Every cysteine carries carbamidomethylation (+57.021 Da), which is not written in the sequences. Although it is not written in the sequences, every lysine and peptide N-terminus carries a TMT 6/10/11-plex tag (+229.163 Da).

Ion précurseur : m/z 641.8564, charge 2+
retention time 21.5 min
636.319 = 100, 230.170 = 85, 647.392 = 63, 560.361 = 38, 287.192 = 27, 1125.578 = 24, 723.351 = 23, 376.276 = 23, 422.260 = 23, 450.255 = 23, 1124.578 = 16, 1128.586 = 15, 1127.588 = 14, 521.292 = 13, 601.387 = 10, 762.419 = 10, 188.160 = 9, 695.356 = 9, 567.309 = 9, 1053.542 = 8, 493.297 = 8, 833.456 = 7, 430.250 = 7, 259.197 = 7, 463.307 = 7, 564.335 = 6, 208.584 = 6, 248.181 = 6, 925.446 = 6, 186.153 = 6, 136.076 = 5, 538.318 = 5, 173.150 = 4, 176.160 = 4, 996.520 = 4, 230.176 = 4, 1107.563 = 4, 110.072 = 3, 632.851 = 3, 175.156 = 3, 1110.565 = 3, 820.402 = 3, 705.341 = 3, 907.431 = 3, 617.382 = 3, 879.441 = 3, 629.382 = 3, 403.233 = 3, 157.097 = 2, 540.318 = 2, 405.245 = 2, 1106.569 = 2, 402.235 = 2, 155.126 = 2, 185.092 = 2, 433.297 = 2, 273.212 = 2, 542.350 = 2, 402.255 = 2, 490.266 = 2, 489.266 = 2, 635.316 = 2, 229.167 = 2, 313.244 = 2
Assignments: 136.076 is imm. Y, 157.097 is SP-CO internal, 185.092 is SP internal, 230.170 is tag ion, 259.197 is a1+, 287.192 is b1+, 376.276 is y1+, 422.260 is a2+, 450.255 is b2+, 463.307 is y2+, 493.297 is a3+, 521.292 is b3+, 542.350 is y3-H2O+, 560.361 is y3+, 629.382 is y4-H2O+, 632.851 is parent-H2O++, 636.319 is b4+, 647.392 is y4+, 695.356 is a5+, 705.341 is b5-H2O+, 723.351 is b5+, 762.419 is y5+, 820.402 is b6+, 833.456 is y6+, 879.441 is a7+, 907.431 is b7+, 996.520 is y7+
Potential peptides: {"GYADSPSK": "high, 99%"}
Chemical formula: C51[13C]8H93N11[15N]2O18 | Theoretical neutral mass: 1281.6971 Da | Bonds covered: 7 of 7 | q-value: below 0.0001 | Taxon: Homo sapiens

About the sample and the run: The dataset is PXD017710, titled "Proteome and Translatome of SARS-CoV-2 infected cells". Source organism: Homo sapiens. Sample conditions: run type: fraction series; material: cells; fraction: 4. The proteins underwent trypsin digestion. Tandem mass spectra were obtained on Q Exactive HF by means of HCD fragmentation.